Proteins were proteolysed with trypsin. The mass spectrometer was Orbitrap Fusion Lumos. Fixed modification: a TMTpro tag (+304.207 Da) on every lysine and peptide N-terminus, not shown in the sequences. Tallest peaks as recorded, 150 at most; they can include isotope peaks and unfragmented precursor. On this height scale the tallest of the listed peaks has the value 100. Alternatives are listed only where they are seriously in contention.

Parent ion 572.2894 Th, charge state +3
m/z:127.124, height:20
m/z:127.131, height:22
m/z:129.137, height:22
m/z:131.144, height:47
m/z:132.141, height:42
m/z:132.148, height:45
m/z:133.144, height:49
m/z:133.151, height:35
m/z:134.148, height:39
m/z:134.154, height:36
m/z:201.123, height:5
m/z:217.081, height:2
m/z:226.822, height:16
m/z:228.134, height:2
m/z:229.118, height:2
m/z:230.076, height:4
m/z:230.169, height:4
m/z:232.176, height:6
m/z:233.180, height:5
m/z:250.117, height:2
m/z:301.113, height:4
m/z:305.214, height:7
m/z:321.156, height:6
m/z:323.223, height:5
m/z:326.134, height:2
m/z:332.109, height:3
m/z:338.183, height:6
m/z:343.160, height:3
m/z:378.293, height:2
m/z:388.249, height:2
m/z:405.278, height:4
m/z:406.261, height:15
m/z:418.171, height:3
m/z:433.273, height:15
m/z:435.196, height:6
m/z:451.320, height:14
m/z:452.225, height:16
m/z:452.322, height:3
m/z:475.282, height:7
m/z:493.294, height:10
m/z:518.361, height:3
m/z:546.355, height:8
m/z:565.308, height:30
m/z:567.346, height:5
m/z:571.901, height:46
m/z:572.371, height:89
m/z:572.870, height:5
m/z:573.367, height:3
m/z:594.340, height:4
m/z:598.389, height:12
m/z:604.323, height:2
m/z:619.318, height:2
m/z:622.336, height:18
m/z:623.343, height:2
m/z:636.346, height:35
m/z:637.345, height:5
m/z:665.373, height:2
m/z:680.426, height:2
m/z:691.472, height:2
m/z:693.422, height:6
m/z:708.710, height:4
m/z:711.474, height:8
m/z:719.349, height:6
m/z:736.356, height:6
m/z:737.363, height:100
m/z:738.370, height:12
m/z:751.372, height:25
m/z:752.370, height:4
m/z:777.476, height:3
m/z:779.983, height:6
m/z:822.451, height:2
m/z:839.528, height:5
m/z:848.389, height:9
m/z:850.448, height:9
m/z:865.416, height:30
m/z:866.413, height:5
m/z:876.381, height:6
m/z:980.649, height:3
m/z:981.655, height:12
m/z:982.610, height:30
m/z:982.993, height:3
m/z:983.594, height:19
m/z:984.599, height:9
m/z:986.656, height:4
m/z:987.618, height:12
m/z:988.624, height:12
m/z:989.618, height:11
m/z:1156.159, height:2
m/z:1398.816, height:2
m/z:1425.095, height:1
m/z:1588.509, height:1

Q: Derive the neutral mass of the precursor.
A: 1713.846 Da, obtained as 3 × (m/z − 1.00728).

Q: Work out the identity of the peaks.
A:
* 127.12 = reporter ion
* 127.13 = reporter ion
* 129.14 = reporter ion
* 131.14 = reporter ion
* 132.14 = reporter ion
* 132.15 = reporter ion
* 133.14 = reporter ion
* 133.15 = reporter ion
* 134.15 = reporter ion
* 134.15 = reporter ion
* 201.12 = int DI-CO
* 217.08 = int SE
* 228.13 = int IN
* 229.12 = int DI
* 230.08 = int ND
* 301.11 = int NDA
* 305.21 = intact tag
* 321.16 = y2-NH3
* 332.11 = int SED
* 338.18 = y2
* 343.16 = int DIN
* 406.26 = b1
* 435.20 = y3-NH3
* 452.23 = y3
* 475.28 = b2-H2O
* 493.29 = b2
* 565.31 = y4
* 594.34 = a3
* 604.32 = b3-H2O
* 619.32 = y5-NH3
* 622.34 = b3
* 623.34 = b3 13C
* 636.35 = y5
* 637.35 = y5 13C
* 719.35 = b4-H2O
* 737.36 = b4
* 738.37 = b4 13C
* 751.37 = y6
* 752.37 = y6 13C
* 822.45 = a5
* 848.39 = y7-NH3
* 850.45 = b5
* 865.42 = y7
* 866.41 = y7 13C

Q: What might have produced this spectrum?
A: TSEDINDALNYR
Estimated probability: 0.99

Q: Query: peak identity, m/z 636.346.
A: The peak at m/z 636.346 is y5: the last 5 residues (ALNYR), charge 1+.